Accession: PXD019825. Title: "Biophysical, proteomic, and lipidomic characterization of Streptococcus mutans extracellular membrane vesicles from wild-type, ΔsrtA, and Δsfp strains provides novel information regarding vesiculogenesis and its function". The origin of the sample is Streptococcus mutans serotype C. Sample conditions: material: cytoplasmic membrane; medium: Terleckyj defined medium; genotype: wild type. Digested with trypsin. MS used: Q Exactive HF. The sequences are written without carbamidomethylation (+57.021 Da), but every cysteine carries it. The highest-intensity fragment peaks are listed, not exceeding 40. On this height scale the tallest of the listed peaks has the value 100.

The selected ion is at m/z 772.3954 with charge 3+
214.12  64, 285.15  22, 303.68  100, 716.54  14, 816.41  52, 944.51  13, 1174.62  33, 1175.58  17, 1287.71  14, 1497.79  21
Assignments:
- 816.41: y7
- 944.51: y8
- 1497.79: y13
- 214.12: b3
- 285.15: b4
Plausible peptides:
1. GGVAQSGSSSPLITEKPTEDNLK	low